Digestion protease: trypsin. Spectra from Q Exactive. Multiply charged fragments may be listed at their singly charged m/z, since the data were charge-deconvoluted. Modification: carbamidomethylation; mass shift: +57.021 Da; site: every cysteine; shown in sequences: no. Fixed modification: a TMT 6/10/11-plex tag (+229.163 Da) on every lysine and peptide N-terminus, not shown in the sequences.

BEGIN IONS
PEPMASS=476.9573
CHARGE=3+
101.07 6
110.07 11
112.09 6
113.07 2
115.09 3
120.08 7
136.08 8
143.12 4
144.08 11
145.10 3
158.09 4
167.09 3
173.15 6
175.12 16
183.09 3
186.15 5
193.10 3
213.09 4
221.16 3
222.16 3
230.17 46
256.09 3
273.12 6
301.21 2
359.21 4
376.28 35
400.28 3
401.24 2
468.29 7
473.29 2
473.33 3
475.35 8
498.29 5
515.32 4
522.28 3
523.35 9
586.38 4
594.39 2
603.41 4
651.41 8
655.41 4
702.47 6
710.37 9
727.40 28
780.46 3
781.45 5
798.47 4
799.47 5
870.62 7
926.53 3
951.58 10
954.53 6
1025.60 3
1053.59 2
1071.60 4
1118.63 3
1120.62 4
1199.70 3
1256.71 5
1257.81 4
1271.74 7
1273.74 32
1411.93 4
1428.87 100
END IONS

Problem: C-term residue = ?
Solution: Lysine (K).

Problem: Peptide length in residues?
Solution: 8 amino acid residues.

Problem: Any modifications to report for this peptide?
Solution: Yes, record deamidation on Q1.

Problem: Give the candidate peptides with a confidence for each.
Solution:
1) Q(deam)RPDVQVK (0.99)

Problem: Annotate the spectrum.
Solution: 101.07 (imm(Q)), 112.09 (imm(R-NH3)), 230.17 (cleaved tag), 359.21 (b(1)), 376.28 (y(1)), 475.35 (y(2)), 498.29 (b(2)-NH3), 515.32 (b(2)), 586.38 (y(3)-NH3), 603.41 (y(3)), 702.47 (y(4)), 710.37 (b(4)-NH3), 727.40 (b(4)), 926.53 (a(6)), 954.53 (b(6)), 1025.60 (a(7)), 1053.59 (b(7)), 1428.87 (prec)